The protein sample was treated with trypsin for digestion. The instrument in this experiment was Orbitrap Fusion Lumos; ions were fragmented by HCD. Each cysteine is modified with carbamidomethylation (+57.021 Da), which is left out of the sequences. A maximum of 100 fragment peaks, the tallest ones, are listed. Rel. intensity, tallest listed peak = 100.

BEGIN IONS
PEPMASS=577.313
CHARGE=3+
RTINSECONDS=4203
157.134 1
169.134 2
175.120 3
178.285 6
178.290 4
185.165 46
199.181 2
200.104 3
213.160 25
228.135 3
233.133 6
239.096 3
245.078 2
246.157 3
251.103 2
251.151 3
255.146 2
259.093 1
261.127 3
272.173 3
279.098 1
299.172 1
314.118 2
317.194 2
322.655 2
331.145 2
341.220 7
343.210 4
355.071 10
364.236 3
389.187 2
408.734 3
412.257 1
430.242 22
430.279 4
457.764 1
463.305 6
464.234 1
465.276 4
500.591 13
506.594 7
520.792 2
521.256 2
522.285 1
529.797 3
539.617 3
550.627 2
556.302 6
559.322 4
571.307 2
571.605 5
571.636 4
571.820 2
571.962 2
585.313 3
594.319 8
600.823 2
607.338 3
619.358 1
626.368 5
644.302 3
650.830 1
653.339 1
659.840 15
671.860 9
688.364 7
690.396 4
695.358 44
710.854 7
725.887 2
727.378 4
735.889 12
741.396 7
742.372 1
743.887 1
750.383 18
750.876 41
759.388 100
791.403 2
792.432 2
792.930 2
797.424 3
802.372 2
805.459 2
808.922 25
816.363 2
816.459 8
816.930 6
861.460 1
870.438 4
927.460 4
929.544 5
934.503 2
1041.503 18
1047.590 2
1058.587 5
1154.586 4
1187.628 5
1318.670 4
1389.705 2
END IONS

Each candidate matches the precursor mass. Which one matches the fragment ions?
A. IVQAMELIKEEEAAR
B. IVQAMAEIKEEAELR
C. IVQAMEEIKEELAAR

Answer: C
Count of matched b and y ions: 16 for A, 12 for B and 24 for C.

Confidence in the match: 99%
Matched peaks: 175.12 [y1], 185.17 [a2], 200.10 [int. QA], 213.16 [b2], 228.14 [int. VQ], 246.16 [y2], 259.09 [int. EE], 299.17 [int. VQA], 317.19 [y3], 331.15 [int. QAM], 341.22 [b3], 408.73 [y7(2+)], 412.26 [b4], 430.28 [y4], 465.28 [y8(2+)], 506.59 [y13(3+)], 520.79 [y9-H2O(2+)], 529.80 [y9(2+)], 539.62 [y14(3+)], 559.32 [y5], 571.31 [parent-H2O(3+)], 571.64 [parent-NH3(3+)], 585.31 [y10-H2O(2+)], 594.32 [y10(2+)], 650.83 [b11(2+)], 659.84 [y11(2+)], 688.36 [y6], 695.36 [y12(2+)], 750.38 [y13-H2O(2+)], 750.88 [y13-NH3(2+)], 759.39 [y13(2+)], 808.92 [y14(2+)], 816.46 [y7], 929.54 [y8], 1058.59 [y9], 1154.59 [b10-NH3], 1187.63 [y10], 1318.67 [y11], 1389.71 [y12]
Further peaks fit a co-eluting peptide: HLIVYDEGNLFSAPR, charge 3, m/z 577.64; its peaks: 251.15 [b2], 272.17 [y2], 343.21 [y3], 364.24 [b3], 430.24 [y4], 463.31 [b4], 626.37 [b5], 690.40 [y6], 741.40 [b6], 861.46 [y8], 870.44 [b7], 927.46 [b8], 1041.50 [b9]